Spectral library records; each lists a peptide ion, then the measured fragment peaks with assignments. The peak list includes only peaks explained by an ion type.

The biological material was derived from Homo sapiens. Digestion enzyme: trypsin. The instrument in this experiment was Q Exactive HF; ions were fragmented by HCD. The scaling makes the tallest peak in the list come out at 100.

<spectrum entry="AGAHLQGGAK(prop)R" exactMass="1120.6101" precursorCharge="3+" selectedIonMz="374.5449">
<m_z>84.045 86.097 101.072 110.072 129.066 158.094 175.120 181.109 209.104 215.643 223.156 244.154 251.151 266.126 309.168 322.188 337.162 342.215 359.242 379.210 422.254 430.278 450.247 453.253 461.766 487.300 488.773 497.284 517.283 525.796 544.322 655.355 672.381 692.355 768.445 785.466</m_z>
<RelativeIntensity>21 25 30 56 19 4 31 5 27 11 10 10 16 77 11 8 14 8 26 24 7 21 11 17 41 25 4 11 22 55 100 31 60 4 7 55</RelativeIntensity>
<ann>"imm. Q-NH3" "imm. L/I" "a2+" "imm. H" "b2+" "y1-NH3+" "y1+" "int. AH-CO" "int. AH" "y3++" "int. HL-CO" "y4++" "int. HL" "int. GAH" "a4+" "int. AHL" "b4+" "y2-NH3+" "y2+" "int. HLQ" "a5+" "y3+" "b5+" "y8-NH3++" "y8++" "y4+" "y9-NH3++" "y9++" "y10-NH3++" "y10++" "y5+" "y6-NH3+" "y6+" "b8+" "y7-NH3+" "y7+"</ann>
</spectrum>
Posterior probability: 90%

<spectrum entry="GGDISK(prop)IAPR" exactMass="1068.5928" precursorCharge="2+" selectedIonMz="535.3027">
<m_z>86.097 88.040 112.088 115.051 158.093 175.119 201.124 230.078 255.146 272.172 315.167 326.185 343.165 343.209 364.231 412.263 430.196 456.294 469.285 596.304 614.320 640.414 727.447 840.542</m_z>
<RelativeIntensity>73 3 3 8 5 27 12 35 5 45 19 3 4 36 3 3 3 41 4 3 3 28 100 8</RelativeIntensity>
<ann>"imm. L/I" "imm. D" "imm. R-NH3" "b2+" "y1-NH3+" "y1+" "int. IS" "b3+" "y2-NH3+" "y2+" "a4+" "y3-NH3+" "b4+" "y3+" "y6++" "y7-NH3++" "b5+" "y4+" "y8-H2O++" "b6-H2O+" "b6+" "y5+" "y6+" "y7+"</ann>
</spectrum>
Posterior probability: 90%

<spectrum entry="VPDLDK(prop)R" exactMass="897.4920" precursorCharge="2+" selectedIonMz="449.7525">
<m_z>70.066 72.082 86.097 112.087 169.133 175.119 185.092 197.129 213.087 359.239 391.213 400.218 474.267 587.351 702.374 799.431</m_z>
<RelativeIntensity>92 51 17 4 11 19 5 8 21 41 7 100 13 37 38 18</RelativeIntensity>
<ann>"imm. P" "imm. V" "imm. L/I" "imm. R-NH3" "a2+" "y1+" "int. PD-CO" "b2+" "int. PD" "y2+" "y6-H2O++" "y6++" "y3+" "y4+" "y5+" "y6+"</ann>
</spectrum>
Posterior probability: 90%